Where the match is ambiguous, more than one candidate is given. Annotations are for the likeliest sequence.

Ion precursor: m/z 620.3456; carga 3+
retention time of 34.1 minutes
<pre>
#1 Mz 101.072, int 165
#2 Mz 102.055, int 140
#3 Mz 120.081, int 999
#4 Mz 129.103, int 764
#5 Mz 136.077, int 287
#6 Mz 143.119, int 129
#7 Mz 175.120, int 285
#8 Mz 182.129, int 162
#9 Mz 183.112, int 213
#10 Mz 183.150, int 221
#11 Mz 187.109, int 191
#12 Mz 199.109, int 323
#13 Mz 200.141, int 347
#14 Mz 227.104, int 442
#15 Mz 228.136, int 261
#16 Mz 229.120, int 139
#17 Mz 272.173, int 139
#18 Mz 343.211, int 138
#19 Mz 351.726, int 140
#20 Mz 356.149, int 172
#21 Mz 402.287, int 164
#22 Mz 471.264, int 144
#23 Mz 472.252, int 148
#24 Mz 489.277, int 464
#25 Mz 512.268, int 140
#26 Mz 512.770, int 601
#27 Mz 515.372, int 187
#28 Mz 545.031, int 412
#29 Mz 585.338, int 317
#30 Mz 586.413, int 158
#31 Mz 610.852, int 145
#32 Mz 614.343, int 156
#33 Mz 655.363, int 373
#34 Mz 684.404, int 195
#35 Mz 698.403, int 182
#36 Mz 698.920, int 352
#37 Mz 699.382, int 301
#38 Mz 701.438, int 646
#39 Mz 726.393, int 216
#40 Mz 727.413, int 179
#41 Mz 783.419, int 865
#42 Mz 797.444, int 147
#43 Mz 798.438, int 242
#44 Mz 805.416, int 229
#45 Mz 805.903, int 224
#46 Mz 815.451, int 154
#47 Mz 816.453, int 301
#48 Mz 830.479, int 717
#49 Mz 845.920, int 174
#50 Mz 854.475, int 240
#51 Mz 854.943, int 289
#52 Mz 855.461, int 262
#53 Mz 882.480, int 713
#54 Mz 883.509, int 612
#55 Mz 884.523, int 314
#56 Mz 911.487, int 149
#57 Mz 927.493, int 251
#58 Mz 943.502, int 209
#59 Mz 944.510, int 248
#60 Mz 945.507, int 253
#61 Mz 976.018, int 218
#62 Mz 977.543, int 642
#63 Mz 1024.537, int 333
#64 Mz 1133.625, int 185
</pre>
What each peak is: 175.12 is y1+, 402.29 is y3+, 515.37 is y4+, 586.41 is y5+, 701.44 is y6+, 830.48 is y7+, 977.54 is y8+, 489.28 is y8++, 1133.63 is y10+, 655.36 is b6+, 726.39 is b7+, 783.42 is b8+, 882.48 is b9+, 684.40 is y6-NH3+, 698.40 is a7+, 614.34 is p-H2O+++, 102.06 is imm E, 120.08 is imm F
Candidate: AARNELAGVFEDALKVR (0.99)
Chemical formula: C81H135N25O25
Share of listed intensity explained: 38%
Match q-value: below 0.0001
Stretches of unproven order: A1-L6, K15-V16
Likely also present: QVFSPIIKQMVIEAPR [z=3] - 228.14 is b2+, 272.17 is y2+, 343.21 is y3+, 472.25 is y4+, 585.34 is y5+, 815.45 is y7+

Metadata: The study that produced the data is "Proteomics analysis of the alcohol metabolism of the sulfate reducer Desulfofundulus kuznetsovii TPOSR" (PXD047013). Sample organism: Desulfofundulus sp. TPOSR. Conditions of this sample: strain: TPOSR (DSM 110707); genome: GCF_011393055.1; material: cells; treatment: lactate (20 mM) as electron donor; time: mid-exponential phase. Digest: trypsin. Mass spectrometer Orbitrap Exploris 480, fragmentation HCD.